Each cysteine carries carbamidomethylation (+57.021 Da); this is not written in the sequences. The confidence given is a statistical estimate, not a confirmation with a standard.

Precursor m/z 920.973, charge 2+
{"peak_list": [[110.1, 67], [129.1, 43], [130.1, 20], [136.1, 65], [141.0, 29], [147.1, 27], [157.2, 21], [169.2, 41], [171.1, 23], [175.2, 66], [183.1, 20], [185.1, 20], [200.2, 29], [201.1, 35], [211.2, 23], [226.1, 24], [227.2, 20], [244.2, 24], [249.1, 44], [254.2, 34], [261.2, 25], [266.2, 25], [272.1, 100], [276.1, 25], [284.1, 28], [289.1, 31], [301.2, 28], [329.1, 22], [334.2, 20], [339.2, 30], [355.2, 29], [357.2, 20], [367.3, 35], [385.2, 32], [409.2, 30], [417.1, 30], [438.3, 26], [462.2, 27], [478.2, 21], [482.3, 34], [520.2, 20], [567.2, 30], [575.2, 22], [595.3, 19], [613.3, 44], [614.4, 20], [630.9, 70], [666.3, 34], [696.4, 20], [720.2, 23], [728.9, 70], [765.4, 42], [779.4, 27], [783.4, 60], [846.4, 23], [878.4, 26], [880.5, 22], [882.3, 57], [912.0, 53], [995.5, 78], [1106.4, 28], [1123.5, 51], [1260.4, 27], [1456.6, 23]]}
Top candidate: [Delta:H(2)C(2)]-SGTLPVHQIVGMGEAYR (85%)
Calculated monoisotopic mass: 1839.9302 Da | Matched intensity: 51% | Bond coverage: 12 of 16 | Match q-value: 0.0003 | Residues the ladder does not order: S1-G2, G11-M12, G13-E14, A15-Y16
Ions assigned: {"110.1": "H immonium", "136.1": "Y immonium", "157.2": "y(1)-H2O", "171.1": "b(2)", "175.2": "y(1)", "244.2": "a(3)", "254.2": "b(3)-H2O", "272.1": "b(3)", "357.2": "a(4)", "385.2": "b(4)", "409.2": "y(3)", "482.3": "b(5)", "520.2": "y(4)-H2O", "595.3": "y(5)", "630.9": "y(11)++", "728.9": "y(13)++", "765.4": "y(7)-H2O", "783.4": "y(7)", "846.4": "b(8)", "882.3": "y(8)", "912.0": "precursor-H2O++", "995.5": "y(9)", "1106.4": "y(10)-NH3", "1123.5": "y(10)", "1456.6": "y(13)"}

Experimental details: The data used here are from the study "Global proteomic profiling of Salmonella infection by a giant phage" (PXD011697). Origin (species): Salmonella phage SPN3US. Sample conditions: material: cells; medium: M9CA medium with glucose. Digested with trypsin. These spectra were measured on Orbitrap Fusion Lumos. The fragment scans are low resolution (about ±0.5 m/z).